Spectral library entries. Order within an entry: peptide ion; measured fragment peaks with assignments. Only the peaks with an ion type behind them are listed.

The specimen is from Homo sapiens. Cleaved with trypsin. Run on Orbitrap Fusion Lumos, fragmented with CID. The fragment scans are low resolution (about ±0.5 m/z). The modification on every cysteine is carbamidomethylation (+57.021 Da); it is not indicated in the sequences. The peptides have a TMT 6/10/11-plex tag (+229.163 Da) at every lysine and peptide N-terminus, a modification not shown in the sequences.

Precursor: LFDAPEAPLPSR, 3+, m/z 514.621
```text
MZ: 285.2; rel: 357; ion: y5++
MZ: 320.8; rel: 124; ion: y6++
MZ: 359.2; rel: 171; ion: y3
MZ: 433.7; rel: 360; ion: y8++
MZ: 443.2; rel: 938; ion: b6-H2O++ or b6-NH3++
MZ: 451.9; rel: 345; ion: b6++
MZ: 487.4; rel: 999; ion: b7++
MZ: 490.3; rel: 91; ion: b2
MZ: 569.4; rel: 761; ion: y5
MZ: 570.4; rel: 104; ion: y5 isotope
MZ: 640.3; rel: 100; ion: y6
MZ: 676.4; rel: 252; ion: b4
MZ: 902.5; rel: 129; ion: b6
MZ: 973.6; rel: 169; ion: b7
```
Probability correct: 0.99

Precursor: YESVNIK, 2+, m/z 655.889
```text
MZ: 365.2; rel: 55; ion: a1
MZ: 376.3; rel: 363; ion: y1
MZ: 393.3; rel: 164; ion: b1
MZ: 489.4; rel: 167; ion: y2
MZ: 494.3; rel: 145; ion: a2
MZ: 522.3; rel: 392; ion: b2
MZ: 581.5; rel: 43; ion: a3
MZ: 586.4; rel: 64; ion: y3-NH3
MZ: 603.4; rel: 260; ion: y3
MZ: 609.3; rel: 196; ion: b3
MZ: 647.2; rel: 999; ion: precursor-H2O++
MZ: 680.4; rel: 47; ion: a4
MZ: 690.4; rel: 81; ion: b4-H2O
MZ: 702.5; rel: 101; ion: y4
MZ: 708.5; rel: 181; ion: b4
MZ: 789.6; rel: 529; ion: y5
MZ: 822.5; rel: 359; ion: b5
MZ: 907.6; rel: 56; ion: a6
MZ: 918.5; rel: 368; ion: y6
MZ: 935.6; rel: 383; ion: b6
```
Probability correct: 0.99

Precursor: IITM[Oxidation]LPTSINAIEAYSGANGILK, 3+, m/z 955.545
```text
MZ: 376.3; rel: 419; ion: y1
MZ: 377.3; rel: 96; ion: y1 isotope
MZ: 456.3; rel: 132; ion: b2
MZ: 489.4; rel: 541; ion: y2
MZ: 490.4; rel: 138; ion: y2 isotope
MZ: 659.5; rel: 325; ion: y4
MZ: 660.5; rel: 146; ion: y4 isotope
MZ: 701.1; rel: 999; ion: b11++
MZ: 756.5; rel: 83; ion: y5-NH3
MZ: 757.6; rel: 572; ion: b12++
MZ: 773.5; rel: 403; ion: y5
MZ: 774.5; rel: 112; ion: y5 isotope
MZ: 817.5; rel: 423; ion: b5
MZ: 818.5; rel: 177; ion: b5 isotope
MZ: 822.1; rel: 377; ion: b13++
MZ: 827.5; rel: 89; ion: y6-NH3
MZ: 844.6; rel: 187; ion: y6
MZ: 857.7; rel: 761; ion: b14++
MZ: 883.6; rel: 96; ion: y7-H2O
MZ: 884.6; rel: 151; ion: y7-NH3
MZ: 901.6; rel: 602; ion: y7
MZ: 902.6; rel: 264; ion: y7 isotope
MZ: 939.3; rel: 509; ion: b15++
MZ: 982.8; rel: 385; ion: b16++
MZ: 988.6; rel: 372; ion: y8
MZ: 989.6; rel: 235; ion: y8 isotope
MZ: 1015.6; rel: 111; ion: b7
MZ: 1046.9; rel: 338; ion: b18++
MZ: 1132.4; rel: 782; ion: b20++
MZ: 1151.7; rel: 235; ion: y9
MZ: 1152.6; rel: 85; ion: y9 isotope
MZ: 1179.8; rel: 151; ion: b21-H2O++
MZ: 1189.0; rel: 772; ion: b21++
MZ: 1215.7; rel: 295; ion: b9
MZ: 1216.7; rel: 223; ion: b9 isotope
MZ: 1222.6; rel: 81; ion: y10
MZ: 1400.7; rel: 95; ion: b11
MZ: 1513.8; rel: 194; ion: b12
MZ: 1514.9; rel: 204; ion: b12 isotope
MZ: 1713.9; rel: 85; ion: b14
```
Probability correct: 0.99